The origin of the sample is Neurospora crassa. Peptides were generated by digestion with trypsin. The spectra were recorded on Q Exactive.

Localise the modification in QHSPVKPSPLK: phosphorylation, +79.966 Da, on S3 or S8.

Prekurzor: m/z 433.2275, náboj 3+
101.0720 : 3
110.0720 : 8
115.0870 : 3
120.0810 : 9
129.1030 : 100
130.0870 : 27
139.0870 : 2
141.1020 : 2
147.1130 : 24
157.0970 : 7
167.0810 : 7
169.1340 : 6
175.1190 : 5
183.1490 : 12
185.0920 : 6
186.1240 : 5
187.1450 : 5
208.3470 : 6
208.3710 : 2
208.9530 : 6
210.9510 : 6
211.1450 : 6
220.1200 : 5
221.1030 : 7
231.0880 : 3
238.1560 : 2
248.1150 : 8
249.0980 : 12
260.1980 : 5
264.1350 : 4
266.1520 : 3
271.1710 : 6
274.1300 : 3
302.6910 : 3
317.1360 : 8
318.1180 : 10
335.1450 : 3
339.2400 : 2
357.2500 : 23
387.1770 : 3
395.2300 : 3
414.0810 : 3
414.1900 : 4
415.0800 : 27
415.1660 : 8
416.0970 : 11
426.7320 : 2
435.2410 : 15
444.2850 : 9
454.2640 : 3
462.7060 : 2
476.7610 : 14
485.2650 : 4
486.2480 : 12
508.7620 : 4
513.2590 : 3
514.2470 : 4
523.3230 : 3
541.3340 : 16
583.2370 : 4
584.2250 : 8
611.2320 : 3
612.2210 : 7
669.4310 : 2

y5²⁺ at 271.1710, y4 at 444.2850 and y5 at 541.3340 can be matched with the modification on S3, but not with it on S8. The answer is S3, corresponding to QHS(+79.97)PVKPSPLK.

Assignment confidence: almost certain
Annotation: 101.0720 a1, 110.0720 imm H, 129.1030 y1-H2O, 130.0870 y1-NH3, 147.1130 y1, 248.1150 b2-H2O, 249.0980 b2-NH3, 260.1980 y2, 271.1710 y5²⁺, 335.1450 b3-H3PO4, 339.2400 y3-H2O, 357.2500 y3, 395.2300 int. PSPL, 416.0970 b3-NH3, 444.2850 y4, 462.7060 b8-NH3²⁺, 523.3230 y5-H2O, 541.3340 y5, 611.2320 b5-H2O, 612.2210 b5-NH3, 669.4310 y6